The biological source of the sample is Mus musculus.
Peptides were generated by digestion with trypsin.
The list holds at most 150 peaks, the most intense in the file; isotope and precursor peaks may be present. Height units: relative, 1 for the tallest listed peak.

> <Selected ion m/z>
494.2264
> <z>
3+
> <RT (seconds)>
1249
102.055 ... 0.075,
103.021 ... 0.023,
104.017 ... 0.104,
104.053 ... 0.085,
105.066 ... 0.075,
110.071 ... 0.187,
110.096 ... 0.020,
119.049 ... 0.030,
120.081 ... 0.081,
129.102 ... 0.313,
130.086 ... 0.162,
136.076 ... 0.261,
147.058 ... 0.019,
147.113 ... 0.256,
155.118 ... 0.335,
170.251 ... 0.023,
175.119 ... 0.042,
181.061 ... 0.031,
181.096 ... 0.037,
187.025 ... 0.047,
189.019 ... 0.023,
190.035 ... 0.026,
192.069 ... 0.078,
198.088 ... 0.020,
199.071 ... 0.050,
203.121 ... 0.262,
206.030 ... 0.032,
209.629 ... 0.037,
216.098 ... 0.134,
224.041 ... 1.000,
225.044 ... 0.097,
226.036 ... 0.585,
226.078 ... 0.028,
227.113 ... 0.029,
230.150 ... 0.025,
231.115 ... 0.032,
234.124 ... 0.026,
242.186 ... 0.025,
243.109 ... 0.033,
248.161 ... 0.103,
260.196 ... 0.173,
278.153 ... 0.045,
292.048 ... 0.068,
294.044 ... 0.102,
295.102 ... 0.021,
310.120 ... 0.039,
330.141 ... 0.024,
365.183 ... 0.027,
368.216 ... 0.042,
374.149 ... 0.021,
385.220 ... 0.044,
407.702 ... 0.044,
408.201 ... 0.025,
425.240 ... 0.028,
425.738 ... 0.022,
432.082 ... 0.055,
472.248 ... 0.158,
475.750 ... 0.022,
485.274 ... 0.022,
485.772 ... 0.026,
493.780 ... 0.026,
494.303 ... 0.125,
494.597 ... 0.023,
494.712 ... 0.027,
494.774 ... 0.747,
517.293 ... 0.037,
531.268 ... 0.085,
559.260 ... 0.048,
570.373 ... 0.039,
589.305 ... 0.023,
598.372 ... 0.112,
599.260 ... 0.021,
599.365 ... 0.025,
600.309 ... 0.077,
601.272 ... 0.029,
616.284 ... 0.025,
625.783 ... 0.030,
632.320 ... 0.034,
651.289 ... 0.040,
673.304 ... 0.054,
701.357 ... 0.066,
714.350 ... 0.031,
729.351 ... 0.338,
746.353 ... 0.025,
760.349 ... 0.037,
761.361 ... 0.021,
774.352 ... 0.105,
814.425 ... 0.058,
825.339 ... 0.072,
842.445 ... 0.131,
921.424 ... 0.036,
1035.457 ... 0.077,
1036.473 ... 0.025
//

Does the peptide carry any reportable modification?
Yes, it bears propionamide on C9.

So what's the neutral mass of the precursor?
Neutral mass = 3 × (m/z − 1.00728) = 1479.657 Da.

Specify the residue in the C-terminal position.
K, lysine.

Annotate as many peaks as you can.
104.053 Imm-M
110.071 Imm-H
120.081 Imm-F
129.102 y1-H2O
130.086 y1-NH3
147.113 y1
203.121 a2
230.150 y2-H2O
231.115 b2
248.161 y2
330.141 int(SQN)
385.220 y3
559.260 y4
625.783 y10^2+
673.304 y5
774.352 y6
921.424 y7
1035.457 y8

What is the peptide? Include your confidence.
VMSQNFTNC[+71.0371]HTK
Estimated confidence: 0.99
Probably co-isolated: SRLDQELK (2+, m/z 494.77): y2 260.196, b4 472.248, y4 517.293, b5 600.309, y5 632.320, b6 729.351